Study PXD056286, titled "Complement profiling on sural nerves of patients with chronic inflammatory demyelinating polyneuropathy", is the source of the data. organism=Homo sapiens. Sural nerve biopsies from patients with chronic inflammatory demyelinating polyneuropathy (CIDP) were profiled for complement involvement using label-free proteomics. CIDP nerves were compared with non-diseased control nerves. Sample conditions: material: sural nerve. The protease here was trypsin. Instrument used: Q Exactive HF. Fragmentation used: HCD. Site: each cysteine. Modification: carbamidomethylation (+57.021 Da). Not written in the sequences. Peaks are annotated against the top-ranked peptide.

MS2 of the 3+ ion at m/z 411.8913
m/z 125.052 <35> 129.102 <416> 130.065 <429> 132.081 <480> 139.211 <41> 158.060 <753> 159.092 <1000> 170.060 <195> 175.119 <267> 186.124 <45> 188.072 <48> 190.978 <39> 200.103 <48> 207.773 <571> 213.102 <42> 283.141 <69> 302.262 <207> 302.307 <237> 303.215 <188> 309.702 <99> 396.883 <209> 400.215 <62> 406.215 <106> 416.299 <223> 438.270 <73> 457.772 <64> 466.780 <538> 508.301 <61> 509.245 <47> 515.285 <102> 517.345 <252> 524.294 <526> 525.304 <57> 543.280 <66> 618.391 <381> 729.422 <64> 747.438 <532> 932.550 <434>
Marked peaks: y1 = 175.119 | y2 = 303.215 | y3 = 416.299 | y4 = 517.345 | y5 = 618.391 | y5++ = 309.702 | y6 = 747.438 | y7++ = 438.270 | y8 = 932.550 | y8++ = 466.780 | y9++ = 524.294 | y6-H2O = 729.422 | y8-H2O++ = 457.772 | y9-H2O++ = 515.285 | p-NH3+++ = 406.215 | int(GK) = 186.124 | Imm-W = 159.092
Best hit: WDGKETTIKR (almost certain)
Chemical formula: C54H88N16O17 | Bond coverage: 9 of 9 | From protein: Myelin P2 protein (PMP2, P02689) | Position in protein: 98-107 | Organism: Homo sapiens | Observed mass: 1232.652 Da | Order not shown by the fragments: none